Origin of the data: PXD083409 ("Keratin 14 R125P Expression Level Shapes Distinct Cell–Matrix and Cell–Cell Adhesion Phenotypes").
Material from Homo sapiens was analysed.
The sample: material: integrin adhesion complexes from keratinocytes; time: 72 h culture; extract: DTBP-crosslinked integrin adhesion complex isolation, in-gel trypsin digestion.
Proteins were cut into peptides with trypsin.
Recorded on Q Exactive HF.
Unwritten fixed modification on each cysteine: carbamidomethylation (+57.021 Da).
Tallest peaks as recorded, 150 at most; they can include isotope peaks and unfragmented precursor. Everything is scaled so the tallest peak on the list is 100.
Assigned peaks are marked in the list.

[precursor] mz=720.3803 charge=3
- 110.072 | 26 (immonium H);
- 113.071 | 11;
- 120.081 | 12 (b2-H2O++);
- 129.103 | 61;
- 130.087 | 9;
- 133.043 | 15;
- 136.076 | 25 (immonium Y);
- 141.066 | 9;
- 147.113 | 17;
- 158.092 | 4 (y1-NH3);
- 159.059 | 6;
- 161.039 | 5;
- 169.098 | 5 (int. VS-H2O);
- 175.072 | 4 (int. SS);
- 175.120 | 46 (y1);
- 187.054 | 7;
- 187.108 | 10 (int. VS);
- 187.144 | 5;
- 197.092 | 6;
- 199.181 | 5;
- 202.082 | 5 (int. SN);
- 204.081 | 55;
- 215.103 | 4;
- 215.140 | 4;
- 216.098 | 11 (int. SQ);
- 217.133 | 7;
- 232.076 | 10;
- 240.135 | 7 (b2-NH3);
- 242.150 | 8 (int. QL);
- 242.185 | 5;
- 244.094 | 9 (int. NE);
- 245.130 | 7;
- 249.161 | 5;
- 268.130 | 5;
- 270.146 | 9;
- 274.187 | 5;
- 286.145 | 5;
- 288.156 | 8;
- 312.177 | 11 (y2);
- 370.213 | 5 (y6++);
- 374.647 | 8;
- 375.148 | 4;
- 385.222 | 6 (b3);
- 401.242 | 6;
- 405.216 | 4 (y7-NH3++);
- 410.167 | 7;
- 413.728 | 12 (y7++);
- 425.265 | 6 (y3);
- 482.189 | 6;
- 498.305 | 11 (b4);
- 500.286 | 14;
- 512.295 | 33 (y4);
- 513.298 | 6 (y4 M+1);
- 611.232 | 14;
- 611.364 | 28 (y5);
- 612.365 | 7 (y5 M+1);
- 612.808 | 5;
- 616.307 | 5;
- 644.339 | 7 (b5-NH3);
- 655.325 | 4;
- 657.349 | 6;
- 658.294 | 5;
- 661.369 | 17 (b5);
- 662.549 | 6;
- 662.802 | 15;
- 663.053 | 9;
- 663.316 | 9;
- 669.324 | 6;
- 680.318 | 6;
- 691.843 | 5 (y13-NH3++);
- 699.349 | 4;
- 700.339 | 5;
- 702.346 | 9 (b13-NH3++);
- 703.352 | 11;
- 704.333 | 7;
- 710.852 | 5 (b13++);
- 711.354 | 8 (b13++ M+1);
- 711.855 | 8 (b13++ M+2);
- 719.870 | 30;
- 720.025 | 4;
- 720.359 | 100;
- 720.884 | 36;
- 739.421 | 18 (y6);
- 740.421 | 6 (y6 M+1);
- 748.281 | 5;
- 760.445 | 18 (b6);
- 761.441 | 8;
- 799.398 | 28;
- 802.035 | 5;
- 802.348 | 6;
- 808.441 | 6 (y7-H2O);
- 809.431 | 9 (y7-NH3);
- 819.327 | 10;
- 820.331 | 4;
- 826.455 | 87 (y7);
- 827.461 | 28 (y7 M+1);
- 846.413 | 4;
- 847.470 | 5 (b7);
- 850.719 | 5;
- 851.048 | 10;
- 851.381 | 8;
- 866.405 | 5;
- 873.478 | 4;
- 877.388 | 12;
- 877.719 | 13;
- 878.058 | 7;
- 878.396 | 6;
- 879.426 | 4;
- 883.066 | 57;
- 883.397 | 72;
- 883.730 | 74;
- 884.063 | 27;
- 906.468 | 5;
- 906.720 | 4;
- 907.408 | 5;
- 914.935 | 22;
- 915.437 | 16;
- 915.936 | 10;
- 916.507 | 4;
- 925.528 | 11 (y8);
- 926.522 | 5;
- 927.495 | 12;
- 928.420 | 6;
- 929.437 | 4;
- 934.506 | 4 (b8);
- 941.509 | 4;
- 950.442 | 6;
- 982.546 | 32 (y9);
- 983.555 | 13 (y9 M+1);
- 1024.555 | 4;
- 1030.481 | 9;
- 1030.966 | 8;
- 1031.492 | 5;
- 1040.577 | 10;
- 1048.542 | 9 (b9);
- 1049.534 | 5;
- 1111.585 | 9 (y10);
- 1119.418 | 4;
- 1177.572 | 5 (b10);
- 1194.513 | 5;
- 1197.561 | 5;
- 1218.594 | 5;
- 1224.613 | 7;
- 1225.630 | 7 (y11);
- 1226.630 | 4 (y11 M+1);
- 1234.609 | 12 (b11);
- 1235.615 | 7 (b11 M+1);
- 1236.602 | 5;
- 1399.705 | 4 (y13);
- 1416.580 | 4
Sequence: KQQLYVSSNEGVSQVSLHR
Match confidence: very strong, 99%
Mods: none
Elemental formula: C92H151N29O31
Calculated monoisotopic mass: 2158.1131 Da
Mass error: +2.8 ppm
Explained intensity: 36%
Organism: Homo sapiens
Stretches of unproven order: K1-Q3